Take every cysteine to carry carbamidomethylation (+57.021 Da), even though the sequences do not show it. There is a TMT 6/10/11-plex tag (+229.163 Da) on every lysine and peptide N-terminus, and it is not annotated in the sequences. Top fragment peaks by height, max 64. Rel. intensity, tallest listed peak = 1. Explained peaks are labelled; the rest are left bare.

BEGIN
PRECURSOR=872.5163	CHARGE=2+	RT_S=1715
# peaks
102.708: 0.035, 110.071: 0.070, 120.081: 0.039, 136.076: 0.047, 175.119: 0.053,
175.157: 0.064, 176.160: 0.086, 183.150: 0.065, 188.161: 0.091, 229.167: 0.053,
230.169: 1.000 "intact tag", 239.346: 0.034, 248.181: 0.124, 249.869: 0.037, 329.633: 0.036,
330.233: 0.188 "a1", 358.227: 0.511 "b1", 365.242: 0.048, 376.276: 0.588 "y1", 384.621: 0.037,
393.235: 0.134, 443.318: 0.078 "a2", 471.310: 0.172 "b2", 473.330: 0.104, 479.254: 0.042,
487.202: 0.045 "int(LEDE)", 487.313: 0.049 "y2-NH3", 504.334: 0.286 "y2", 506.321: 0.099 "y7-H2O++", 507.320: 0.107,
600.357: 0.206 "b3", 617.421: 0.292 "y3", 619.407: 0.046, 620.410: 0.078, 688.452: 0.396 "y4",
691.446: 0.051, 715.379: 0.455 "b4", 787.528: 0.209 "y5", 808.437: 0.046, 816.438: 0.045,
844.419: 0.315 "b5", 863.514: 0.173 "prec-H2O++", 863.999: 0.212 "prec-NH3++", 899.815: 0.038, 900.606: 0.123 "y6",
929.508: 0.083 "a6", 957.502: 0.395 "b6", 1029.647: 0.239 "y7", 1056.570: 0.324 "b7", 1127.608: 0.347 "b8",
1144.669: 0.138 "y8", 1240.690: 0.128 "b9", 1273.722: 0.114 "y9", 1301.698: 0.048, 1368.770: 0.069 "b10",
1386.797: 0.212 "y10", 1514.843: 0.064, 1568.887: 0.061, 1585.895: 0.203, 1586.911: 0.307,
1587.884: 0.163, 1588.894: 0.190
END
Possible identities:
1) QLEDELVALQK [99%]
Mods: only the fixed ones
Chemical formula: C72[13C]8H136N16[15N]2O24
Bond coverage: 10 of 10
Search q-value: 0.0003
Observed mass: 1743.018 Da
Residues the ladder does not order: none

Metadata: Taxonomy: Gallus gallus. Sample conditions: strain: specific-pathogen-free chicken; material: bursa of Fabricius; fraction: 8. Proteolysis: trypsin. How were the spectra acquired? On Q Exactive Plus, using HCD.